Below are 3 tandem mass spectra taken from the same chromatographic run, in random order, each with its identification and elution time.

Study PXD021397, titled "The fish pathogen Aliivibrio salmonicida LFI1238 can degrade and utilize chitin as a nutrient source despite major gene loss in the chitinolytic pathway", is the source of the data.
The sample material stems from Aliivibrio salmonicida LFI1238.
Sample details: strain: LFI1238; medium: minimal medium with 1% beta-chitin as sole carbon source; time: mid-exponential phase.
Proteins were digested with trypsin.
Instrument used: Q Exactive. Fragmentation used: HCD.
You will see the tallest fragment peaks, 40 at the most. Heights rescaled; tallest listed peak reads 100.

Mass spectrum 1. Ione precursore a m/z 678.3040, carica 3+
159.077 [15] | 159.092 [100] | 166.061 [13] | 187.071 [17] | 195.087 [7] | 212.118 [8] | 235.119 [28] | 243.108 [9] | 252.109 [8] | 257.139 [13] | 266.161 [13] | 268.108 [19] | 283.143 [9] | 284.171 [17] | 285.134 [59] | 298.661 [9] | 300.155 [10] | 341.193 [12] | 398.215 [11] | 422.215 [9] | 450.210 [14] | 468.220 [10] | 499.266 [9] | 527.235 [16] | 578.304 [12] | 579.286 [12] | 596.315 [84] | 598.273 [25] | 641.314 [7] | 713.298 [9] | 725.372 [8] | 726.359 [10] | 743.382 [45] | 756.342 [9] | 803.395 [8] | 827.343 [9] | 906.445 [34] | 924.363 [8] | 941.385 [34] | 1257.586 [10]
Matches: {"FHGNAAN(+0.98)NNWYFPTNHK": "85%", "FHGNAANN(+0.98)NWYFPTNHK": "10%"}
Peaks accounted for, taking the likeliest candidate: y2 284.171 | y3 398.215 | y4 499.266 | y5 596.315 | y5²⁺ 298.661 | y6 743.382 | y7 906.445 | b2 285.134 | b5 527.235 | b6 598.273 | b7 713.298 | b8 827.343 | b9 941.385 | y2-H2O 266.161 | y5-H2O 578.304 | y5-NH3 579.286 | y6-H2O 725.372 | y6-NH3 726.359 | b9-NH3 924.363 | a2 257.139 | internal-AN(+0.98)-CO 159.077 | internal-AN(+0.98) 187.071 | internal-HG 195.087 | internal-GNA 243.108 | internal-NH 252.109 | internal-PTNH 450.210 | imm W 159.092
RT: 22.3 min

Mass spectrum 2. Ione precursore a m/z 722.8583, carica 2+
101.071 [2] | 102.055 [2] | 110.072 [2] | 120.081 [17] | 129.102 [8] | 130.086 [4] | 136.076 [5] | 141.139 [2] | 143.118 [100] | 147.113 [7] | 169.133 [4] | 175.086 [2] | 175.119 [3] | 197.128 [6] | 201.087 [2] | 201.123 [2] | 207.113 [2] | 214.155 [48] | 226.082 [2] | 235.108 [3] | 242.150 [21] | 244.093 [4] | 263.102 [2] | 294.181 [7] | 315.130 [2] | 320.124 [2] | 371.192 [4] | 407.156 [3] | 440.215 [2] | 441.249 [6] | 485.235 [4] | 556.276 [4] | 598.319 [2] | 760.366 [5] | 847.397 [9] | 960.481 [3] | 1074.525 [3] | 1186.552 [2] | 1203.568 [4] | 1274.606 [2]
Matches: {"(+57.02)-LAENLSGFDFFK": "90%"}
Peaks accounted for: y1 147.113 | y2 294.181 | y3 441.249 | y4 556.276 | y6 760.366 | y7 847.397 | y8 960.481 | y9 1074.525 | y10 1203.568 | y11 1274.606 | b2 242.150 | b3 371.192 | b4 485.235 | b5 598.319 | y1-H2O 129.102 | y1-NH3 130.086 | a1 143.118 | a2 214.155 | internal-AE 201.087 | internal-LS 201.123 | internal-EN-H2O 226.082 | internal-FD-CO 235.108 | internal-EN 244.093 | internal-FD 263.102 | internal-AEN 315.130 | internal-GFD 320.124 | internal-SGFD 407.156 | imm E 102.055 | imm F 120.081
RT: 52.4 min

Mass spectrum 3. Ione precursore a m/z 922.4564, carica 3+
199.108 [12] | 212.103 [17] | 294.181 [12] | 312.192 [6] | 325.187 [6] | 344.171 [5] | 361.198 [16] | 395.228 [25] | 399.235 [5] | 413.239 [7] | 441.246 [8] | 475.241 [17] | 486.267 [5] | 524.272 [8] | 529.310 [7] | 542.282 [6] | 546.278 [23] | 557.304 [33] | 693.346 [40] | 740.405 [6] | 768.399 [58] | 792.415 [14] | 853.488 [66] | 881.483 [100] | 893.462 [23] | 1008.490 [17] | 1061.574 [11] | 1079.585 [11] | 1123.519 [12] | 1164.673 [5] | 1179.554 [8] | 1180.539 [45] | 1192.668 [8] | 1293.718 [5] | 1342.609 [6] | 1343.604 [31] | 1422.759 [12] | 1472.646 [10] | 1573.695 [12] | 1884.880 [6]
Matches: {"RLESAPNIPTLTEYGN(+0.98)DTVFANWR": "99%"}
Peaks accounted for: y2 361.198 | y3 475.241 | y4 546.278 | y5 693.346 | y6 792.415 | y7 893.462 | y8 1008.490 | y9 1123.519 | y10 1180.539 | y11 1343.604 | y12 1472.646 | y13 1573.695 | y16 1884.880 | b3 399.235 | b4 486.267 | b5 557.304 | b7 768.399 | b8 881.483 | b8²⁺ 441.246 | b10 1079.585 | b11 1192.668 | b12 1293.718 | b13 1422.759 | y2-NH3 344.171 | b10-H2O 1061.574 | a5 529.310 | a7 740.405 | a8 853.488 | a11 1164.673 | internal-PT 199.108 | internal-PN 212.103 | internal-IPT-H2O 294.181 | internal-IPT 312.192 | internal-PNI 325.187 | internal-PTLT 413.239 | internal-PTLTE 542.282
RT: 49.9 min